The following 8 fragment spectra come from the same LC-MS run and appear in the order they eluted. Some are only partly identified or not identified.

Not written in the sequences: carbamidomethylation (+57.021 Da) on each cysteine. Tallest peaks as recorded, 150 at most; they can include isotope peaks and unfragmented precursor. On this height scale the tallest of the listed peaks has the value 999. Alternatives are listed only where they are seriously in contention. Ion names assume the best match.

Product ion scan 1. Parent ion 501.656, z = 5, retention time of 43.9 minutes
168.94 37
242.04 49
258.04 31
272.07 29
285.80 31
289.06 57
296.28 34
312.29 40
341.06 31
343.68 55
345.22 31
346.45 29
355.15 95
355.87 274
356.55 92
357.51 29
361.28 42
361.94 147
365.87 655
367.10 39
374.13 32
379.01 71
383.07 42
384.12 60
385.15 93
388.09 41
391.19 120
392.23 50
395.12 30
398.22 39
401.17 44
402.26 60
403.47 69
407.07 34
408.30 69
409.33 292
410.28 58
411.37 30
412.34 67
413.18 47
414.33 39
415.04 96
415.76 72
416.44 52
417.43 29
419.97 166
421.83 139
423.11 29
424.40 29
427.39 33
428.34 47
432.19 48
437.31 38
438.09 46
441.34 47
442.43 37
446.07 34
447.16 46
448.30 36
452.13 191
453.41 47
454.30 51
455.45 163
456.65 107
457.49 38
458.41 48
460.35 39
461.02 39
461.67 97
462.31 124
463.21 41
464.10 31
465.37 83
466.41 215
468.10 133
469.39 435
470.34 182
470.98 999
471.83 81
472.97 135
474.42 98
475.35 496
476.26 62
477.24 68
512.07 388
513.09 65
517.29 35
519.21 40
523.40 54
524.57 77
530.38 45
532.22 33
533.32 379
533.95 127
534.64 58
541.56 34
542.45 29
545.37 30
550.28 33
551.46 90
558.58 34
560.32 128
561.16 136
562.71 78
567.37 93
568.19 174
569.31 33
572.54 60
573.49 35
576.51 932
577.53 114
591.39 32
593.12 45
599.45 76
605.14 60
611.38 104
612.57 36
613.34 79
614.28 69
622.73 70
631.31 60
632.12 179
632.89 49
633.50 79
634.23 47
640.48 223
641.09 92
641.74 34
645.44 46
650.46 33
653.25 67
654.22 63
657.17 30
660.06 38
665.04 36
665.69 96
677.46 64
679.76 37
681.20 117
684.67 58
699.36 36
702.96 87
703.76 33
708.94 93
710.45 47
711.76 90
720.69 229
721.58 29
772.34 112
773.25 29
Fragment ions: nothing assigned
Candidates, best first: no peptide assigned

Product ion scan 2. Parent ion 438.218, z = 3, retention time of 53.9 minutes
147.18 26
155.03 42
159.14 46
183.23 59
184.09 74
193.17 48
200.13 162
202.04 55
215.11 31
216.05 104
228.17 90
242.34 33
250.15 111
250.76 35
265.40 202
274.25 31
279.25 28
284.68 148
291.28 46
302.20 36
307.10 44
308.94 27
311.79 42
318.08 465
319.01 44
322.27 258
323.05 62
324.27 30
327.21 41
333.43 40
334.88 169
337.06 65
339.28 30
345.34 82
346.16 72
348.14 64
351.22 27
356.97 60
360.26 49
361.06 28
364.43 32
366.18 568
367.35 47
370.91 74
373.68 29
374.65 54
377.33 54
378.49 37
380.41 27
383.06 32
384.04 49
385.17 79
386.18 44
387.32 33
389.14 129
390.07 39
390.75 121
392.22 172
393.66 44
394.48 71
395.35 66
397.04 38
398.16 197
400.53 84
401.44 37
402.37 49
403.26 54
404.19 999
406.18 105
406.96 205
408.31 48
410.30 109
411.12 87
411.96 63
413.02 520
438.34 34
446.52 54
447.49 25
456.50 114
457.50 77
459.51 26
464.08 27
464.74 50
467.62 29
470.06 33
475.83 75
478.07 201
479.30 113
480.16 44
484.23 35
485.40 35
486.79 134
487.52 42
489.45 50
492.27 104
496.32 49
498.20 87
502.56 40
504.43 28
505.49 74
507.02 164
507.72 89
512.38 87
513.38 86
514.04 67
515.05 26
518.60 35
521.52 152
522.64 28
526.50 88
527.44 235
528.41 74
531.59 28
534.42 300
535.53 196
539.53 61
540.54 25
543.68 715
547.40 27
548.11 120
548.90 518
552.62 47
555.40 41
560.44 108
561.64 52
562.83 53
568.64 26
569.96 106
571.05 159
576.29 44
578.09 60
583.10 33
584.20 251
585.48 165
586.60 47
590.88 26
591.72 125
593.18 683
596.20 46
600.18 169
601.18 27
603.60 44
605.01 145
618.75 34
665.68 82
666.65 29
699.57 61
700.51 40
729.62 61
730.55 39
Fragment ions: nothing assigned
Candidates, best first: not identified

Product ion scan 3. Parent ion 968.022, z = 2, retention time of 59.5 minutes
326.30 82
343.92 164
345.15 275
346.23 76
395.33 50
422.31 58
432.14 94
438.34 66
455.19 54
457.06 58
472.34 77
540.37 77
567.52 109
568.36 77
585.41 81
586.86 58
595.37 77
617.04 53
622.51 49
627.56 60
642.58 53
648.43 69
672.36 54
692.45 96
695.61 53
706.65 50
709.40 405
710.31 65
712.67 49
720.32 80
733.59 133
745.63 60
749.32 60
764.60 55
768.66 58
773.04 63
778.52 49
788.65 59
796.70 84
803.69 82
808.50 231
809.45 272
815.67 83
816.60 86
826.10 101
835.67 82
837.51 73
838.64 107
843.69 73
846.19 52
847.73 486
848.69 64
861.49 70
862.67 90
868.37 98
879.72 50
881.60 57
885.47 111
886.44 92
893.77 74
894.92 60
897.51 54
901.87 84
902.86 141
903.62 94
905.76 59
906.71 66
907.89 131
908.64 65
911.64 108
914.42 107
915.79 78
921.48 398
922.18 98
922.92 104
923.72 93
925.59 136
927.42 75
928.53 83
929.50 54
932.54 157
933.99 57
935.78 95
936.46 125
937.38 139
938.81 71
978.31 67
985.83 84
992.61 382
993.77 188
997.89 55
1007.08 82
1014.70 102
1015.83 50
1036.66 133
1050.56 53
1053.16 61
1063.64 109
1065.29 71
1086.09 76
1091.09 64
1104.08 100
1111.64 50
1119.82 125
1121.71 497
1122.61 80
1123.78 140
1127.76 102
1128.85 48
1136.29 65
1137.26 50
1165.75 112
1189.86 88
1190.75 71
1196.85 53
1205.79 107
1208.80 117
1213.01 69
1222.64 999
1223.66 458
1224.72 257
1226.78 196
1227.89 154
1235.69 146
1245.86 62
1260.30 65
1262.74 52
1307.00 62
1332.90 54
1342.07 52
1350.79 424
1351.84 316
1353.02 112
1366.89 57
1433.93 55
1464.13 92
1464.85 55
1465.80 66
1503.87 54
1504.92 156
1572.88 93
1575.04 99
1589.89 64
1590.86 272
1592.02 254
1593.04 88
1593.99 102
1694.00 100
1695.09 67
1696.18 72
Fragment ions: {"326.30": "b3-NH3", "345.15": "y3", "455.19": "b4-NH3", "472.34": "b4", "585.41": "b5", "595.37": "y5", "695.61": "b6-H2O", "709.40": "y6", "710.31": "y6 M+1", "808.50": "y7", "847.73": "y15++", "911.64": "y16++", "921.48": "y8", "925.59": "b8-H2O", "992.61": "y9", "993.77": "y9 M+1", "1014.70": "b9", "1015.83": "b9 M+1", "1121.71": "y10", "1122.61": "y10 M+1", "1127.76": "b10", "1128.85": "b10 M+1", "1208.80": "b11-H2O", "1222.64": "y11", "1223.66": "y11 M+1", "1226.78": "b11", "1227.89": "b11 M+1", "1350.79": "y12", "1351.84": "y12 M+1", "1503.87": "b13", "1572.88": "b14-H2O", "1590.86": "b14", "1592.02": "b14 M+1", "1694.00": "y15", "1695.09": "y15 M+1"}
Candidates, best first: {"LQTELKTEALVNYSPTK": "near certain, 99%"}
Explained intensity: 44% | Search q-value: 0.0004 | Protein's organism: Gallus gallus | Residues whose order the peaks leave open: T3-E4, P15-K17

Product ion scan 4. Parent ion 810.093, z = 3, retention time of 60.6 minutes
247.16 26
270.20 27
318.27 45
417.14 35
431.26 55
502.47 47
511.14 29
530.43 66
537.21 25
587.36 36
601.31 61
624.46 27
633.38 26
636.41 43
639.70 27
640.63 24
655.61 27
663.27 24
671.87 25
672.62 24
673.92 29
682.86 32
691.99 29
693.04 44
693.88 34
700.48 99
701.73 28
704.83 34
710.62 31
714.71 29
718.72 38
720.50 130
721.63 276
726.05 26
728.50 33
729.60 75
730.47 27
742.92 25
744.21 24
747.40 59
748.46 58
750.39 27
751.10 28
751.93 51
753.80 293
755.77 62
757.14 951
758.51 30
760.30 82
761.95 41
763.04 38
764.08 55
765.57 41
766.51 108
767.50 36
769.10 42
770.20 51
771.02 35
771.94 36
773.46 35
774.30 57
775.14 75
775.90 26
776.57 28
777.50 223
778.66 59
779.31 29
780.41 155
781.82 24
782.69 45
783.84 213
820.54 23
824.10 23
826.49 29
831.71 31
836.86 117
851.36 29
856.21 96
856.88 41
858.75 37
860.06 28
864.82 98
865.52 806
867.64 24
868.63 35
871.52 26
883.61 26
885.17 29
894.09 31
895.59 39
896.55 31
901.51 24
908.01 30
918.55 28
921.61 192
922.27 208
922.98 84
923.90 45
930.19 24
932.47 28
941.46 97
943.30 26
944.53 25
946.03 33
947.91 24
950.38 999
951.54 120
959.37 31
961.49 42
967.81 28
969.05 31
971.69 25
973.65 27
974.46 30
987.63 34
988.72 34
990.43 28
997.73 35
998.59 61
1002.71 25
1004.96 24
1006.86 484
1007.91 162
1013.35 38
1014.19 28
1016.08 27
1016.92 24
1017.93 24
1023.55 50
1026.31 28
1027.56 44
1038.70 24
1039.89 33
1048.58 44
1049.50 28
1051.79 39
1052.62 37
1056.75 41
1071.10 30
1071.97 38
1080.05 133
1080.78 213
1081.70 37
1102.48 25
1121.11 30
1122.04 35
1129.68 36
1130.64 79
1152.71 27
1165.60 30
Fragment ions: {"270.20": "b3", "417.14": "b4", "587.36": "b6", "700.48": "b7", "720.50": "y21+++", "721.63": "y14++", "753.80": "y22+++", "757.14": "b8", "836.86": "y16++", "856.21": "y17-H2O++", "864.82": "y17++", "921.61": "y18++", "941.46": "y19-NH3++ or y19-H2O++", "950.38": "y19++", "1006.86": "y20++", "1080.05": "y21++"}
Candidates, best first: {"VAVM[Oxidation]LGIGTEGPHVGVVQASEHPK": "near certain, 99%"}
Explained intensity: 38% | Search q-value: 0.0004 | Protein's organism: Gallus gallus | Residues whose order the peaks leave open: V1-A2, T9-E10, G11-K24

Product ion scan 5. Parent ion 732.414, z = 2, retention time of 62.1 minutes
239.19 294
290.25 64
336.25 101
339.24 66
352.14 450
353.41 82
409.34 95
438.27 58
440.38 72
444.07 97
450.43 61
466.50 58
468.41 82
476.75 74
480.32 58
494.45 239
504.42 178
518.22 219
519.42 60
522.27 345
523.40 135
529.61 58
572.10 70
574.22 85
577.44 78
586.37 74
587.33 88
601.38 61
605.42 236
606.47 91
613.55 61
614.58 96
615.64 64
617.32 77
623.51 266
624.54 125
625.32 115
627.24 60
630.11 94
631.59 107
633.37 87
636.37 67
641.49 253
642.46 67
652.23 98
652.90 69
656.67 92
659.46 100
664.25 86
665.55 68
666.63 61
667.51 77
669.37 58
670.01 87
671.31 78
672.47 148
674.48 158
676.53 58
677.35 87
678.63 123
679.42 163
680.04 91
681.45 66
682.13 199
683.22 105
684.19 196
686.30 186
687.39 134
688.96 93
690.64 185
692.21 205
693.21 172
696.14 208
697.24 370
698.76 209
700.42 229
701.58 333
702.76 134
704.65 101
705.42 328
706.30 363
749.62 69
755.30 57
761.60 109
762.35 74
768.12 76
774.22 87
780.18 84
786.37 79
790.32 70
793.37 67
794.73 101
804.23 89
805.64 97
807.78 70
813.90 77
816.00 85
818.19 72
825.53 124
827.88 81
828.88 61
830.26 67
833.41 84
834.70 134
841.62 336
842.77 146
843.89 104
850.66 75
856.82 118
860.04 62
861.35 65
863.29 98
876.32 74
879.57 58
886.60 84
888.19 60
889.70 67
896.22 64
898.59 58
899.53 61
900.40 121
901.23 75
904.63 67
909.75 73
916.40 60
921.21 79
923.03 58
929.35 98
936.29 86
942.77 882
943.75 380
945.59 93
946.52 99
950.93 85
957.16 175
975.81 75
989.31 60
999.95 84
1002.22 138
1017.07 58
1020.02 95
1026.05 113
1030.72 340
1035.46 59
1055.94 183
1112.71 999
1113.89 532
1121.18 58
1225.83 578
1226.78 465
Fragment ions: {"239.19": "b2", "352.14": "b3", "409.34": "b4", "494.45": "a5", "504.42": "b5-H2O", "518.22": "y6", "522.27": "b5", "523.40": "b5 M+1", "605.42": "b6-H2O", "606.47": "b6-H2O M+1", "623.51": "b6", "624.54": "b6 M+1", "631.59": "y7", "682.13": "y14++", "841.62": "y9", "842.77": "y9 M+1", "942.77": "y10", "943.75": "y10 M+1", "946.52": "b9", "1112.71": "y12", "1113.89": "y12 M+1", "1225.83": "y13", "1226.78": "y13 M+1"}
Candidates, best first: {"THIGITIPIGAEGGK": "near certain, 98%"}
Explained intensity: 36% | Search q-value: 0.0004 | Protein's organism: Gallus gallus | Residues whose order the peaks leave open: I7-P8, G10-K15

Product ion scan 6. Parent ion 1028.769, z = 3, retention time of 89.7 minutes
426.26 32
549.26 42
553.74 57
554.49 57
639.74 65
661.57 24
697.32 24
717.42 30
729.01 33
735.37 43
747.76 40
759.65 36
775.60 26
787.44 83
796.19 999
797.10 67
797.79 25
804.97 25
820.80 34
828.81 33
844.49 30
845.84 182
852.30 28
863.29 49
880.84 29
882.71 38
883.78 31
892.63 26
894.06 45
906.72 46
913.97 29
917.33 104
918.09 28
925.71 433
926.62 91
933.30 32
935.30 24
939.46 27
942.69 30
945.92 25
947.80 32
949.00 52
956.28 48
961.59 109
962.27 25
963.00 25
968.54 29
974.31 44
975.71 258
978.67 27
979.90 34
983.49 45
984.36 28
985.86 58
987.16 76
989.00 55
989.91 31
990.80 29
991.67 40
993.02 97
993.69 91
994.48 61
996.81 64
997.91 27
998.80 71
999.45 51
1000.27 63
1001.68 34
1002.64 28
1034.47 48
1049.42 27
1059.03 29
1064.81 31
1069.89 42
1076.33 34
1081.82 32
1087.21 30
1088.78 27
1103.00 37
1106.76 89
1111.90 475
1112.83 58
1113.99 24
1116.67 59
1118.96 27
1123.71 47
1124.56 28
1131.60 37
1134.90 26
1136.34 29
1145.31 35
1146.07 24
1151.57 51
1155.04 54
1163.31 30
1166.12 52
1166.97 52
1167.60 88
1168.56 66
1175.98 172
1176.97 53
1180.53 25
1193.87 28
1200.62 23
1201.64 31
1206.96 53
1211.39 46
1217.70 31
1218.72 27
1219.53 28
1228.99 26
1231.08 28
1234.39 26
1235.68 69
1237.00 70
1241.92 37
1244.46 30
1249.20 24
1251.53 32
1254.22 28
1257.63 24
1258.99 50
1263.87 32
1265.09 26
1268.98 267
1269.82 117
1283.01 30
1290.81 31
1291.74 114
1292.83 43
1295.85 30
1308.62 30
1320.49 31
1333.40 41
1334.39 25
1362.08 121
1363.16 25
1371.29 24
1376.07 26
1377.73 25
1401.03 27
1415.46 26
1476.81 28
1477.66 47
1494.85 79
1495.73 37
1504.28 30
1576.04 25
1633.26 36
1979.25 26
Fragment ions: {"549.26": "b5", "735.37": "b6", "796.19": "y15++", "845.84": "y16++", "925.71": "y17++", "961.59": "y25+++", "1106.76": "y10", "1111.90": "y20++", "1175.98": "y21++", "1235.68": "b10", "1268.98": "y22++", "1362.08": "y24++", "1494.85": "b12", "1495.73": "b12 M+1"}
Candidates, best first: {"SDCGEWQWSVCVPTNGDCGLGTREGTR": "very likely, 90%"}
Explained intensity: 35% | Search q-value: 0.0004 | Protein's organism: Gallus gallus | Residues whose order the peaks leave open: S1-D2, G4-E5, W8-V10, P13-D17, C18-R27

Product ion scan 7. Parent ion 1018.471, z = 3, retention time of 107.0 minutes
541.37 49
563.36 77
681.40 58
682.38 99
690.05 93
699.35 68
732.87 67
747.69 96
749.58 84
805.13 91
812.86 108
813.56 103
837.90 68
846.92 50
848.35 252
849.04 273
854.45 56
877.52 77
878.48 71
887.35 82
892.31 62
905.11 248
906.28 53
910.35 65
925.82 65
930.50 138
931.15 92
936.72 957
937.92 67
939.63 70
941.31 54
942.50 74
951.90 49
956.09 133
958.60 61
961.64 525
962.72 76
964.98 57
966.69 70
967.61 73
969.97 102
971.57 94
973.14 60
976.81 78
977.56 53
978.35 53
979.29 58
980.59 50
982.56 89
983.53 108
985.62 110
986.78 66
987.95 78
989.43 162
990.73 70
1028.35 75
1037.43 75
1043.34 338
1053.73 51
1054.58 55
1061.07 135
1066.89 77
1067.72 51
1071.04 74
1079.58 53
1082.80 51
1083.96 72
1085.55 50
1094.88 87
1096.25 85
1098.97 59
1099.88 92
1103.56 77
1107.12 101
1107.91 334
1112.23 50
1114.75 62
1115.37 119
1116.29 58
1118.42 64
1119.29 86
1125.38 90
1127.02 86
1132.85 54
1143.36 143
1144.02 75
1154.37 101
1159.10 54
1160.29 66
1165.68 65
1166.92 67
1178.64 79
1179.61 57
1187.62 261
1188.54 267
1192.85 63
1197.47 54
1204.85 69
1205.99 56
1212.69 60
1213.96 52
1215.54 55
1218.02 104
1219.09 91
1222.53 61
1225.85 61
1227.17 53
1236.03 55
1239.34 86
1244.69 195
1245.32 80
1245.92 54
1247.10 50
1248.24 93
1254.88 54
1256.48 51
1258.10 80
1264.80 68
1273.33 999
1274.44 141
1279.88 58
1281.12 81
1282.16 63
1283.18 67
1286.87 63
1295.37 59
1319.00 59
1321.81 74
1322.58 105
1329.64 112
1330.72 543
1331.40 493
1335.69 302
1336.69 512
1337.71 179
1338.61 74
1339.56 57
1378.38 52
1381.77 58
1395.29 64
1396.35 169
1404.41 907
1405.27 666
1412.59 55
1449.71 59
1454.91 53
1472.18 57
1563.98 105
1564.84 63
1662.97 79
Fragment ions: {"747.69": "y13++", "812.86": "y14++", "848.35": "y15++", "905.11": "y16++", "936.72": "y24+++", "961.64": "y17++", "1043.34": "y18++", "1107.91": "y19++", "1115.37": "b9-NH3", "1116.29": "b9-NH3 M+1", "1187.62": "y20++", "1188.54": "b20++", "1244.69": "y21++", "1273.33": "y22++", "1330.72": "y23++", "1404.41": "y24++"}
Candidates, best first: {"FVFDGNCEYILAMDGCNVNRPLSSFK": "near certain, 99%"}
Explained intensity: 34% | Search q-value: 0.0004 | Residues whose order the peaks leave open: F1-V2, D14-R20, P21-K26

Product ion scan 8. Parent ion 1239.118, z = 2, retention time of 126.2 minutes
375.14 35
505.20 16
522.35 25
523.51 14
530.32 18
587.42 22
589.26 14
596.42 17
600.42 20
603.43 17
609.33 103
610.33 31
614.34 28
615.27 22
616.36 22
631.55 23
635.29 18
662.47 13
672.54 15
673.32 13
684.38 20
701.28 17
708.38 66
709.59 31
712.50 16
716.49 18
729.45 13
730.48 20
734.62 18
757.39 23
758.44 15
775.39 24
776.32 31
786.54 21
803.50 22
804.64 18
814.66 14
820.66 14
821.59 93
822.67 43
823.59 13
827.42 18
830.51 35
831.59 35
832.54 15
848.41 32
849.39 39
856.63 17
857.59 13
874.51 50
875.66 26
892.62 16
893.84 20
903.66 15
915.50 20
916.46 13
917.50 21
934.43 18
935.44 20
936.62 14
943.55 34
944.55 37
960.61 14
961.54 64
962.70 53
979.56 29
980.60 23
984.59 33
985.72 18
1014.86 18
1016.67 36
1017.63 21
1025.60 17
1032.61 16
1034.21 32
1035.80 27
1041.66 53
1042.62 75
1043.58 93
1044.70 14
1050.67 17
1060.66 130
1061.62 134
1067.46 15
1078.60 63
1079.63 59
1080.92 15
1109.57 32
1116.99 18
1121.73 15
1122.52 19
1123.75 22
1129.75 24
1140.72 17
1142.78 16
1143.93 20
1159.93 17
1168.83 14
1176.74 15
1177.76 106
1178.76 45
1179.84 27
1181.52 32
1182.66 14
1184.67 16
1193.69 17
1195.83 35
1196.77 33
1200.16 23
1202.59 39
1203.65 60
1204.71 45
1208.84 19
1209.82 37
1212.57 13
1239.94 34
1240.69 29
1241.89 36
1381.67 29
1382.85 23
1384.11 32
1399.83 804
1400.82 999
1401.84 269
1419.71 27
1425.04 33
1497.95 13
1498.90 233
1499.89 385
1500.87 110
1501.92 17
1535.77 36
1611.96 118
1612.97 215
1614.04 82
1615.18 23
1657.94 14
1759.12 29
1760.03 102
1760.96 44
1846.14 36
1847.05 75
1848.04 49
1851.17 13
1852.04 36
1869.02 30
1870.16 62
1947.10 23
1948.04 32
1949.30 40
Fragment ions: {"522.35": "y4", "609.33": "y5", "610.33": "y5 M+1", "614.34": "b5-H2O", "708.38": "y6", "803.50": "y7-H2O", "821.59": "y7", "822.67": "y7 M+1", "848.41": "b7-H2O", "961.54": "b8-H2O", "979.56": "b8", "980.60": "b8 M+1", "984.59": "y8", "985.72": "y8 M+1", "1041.66": "y9", "1060.66": "b9-H2O", "1061.62": "b9-NH3", "1078.60": "b9", "1399.83": "y12", "1498.90": "y13", "1611.96": "y14", "1759.12": "y15", "1846.14": "y16", "1869.02": "b16", "1947.10": "y17", "1948.04": "y17 M+1"}
Candidates, best first: {"WGTWTSFLVCPTGYLVSFSLR": "near certain, 98%"}
Explained intensity: 30% | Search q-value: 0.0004 | Protein's organism: Gallus gallus | Residues whose order the peaks leave open: W1-W4, C10-T12, F18-R21

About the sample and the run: The specimen is from Gallus gallus. Experimental condition: strain: Lohmann Tradition laying hens; material: egg vitelline membrane; time: 0 days (freshly laid); treatment: none (freshly laid). The digest was prepared with trypsin. Spectra were acquired on LTQ Orbitrap Velos. The fragment scans are low resolution (about ±0.5 m/z).